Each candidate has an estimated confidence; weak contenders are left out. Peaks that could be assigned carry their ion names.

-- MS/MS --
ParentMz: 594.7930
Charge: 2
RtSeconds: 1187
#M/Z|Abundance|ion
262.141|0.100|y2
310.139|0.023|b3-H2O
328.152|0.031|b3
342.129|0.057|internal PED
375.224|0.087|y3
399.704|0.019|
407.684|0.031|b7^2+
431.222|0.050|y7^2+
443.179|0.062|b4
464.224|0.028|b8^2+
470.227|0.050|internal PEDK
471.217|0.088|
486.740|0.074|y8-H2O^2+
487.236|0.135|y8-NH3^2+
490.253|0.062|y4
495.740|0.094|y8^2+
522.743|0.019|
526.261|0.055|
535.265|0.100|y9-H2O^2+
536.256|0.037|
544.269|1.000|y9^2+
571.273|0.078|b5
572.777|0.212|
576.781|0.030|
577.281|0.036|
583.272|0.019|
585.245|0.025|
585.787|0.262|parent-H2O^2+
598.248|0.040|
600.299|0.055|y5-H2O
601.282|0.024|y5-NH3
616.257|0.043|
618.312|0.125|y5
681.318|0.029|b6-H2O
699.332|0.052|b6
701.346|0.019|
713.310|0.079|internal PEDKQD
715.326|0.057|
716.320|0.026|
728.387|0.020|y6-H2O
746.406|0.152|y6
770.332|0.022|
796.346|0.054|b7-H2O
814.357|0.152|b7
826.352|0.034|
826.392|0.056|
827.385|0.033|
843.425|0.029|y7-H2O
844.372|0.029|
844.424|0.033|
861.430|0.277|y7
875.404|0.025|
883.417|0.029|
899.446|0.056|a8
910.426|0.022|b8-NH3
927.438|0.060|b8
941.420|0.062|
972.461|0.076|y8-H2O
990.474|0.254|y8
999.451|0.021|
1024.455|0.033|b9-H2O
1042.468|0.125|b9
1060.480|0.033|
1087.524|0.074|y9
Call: TPEDKQDIDK
Estimated probability: 99%
Close rivals: none
Precursor error: +3.7 ppm; Protein: Septin-5 (SEPTIN5, Q99719); Protein's organism: Homo sapiens; Neutral mass: 1187.571 Da

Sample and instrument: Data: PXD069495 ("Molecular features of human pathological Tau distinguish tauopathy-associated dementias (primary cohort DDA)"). The material is from Homo sapiens. Proteins were cut into peptides with trypsin. The mass spectrometer used for acquisition was timsTOF Pro.